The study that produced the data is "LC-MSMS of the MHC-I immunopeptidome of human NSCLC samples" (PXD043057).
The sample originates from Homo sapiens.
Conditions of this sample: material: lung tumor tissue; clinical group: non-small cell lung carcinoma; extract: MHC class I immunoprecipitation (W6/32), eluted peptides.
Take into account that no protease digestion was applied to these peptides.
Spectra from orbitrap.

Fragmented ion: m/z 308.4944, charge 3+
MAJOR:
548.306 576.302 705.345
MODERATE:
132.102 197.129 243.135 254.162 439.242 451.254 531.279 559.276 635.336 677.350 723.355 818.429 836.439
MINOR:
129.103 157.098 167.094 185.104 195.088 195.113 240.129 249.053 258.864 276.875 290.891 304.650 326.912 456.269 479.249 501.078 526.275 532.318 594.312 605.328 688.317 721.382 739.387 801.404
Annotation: 132.102 -> y1, 739.387 -> y6, 836.439 -> y7, 526.275 -> b5, 243.135 -> y2-H2O, 721.382 -> y6-H2O, 818.429 -> y7-H2O, 157.098 -> a2
Shortlist:
1. SPRQGHEL 90%
Elemental formula: C38H62N14O13
From protein: Erbin (ERBIN, Q96RT1)
Residues: 1310-1317
Taxon: Homo sapiens
Residues whose order the peaks leave open: R3-G5, H6-E7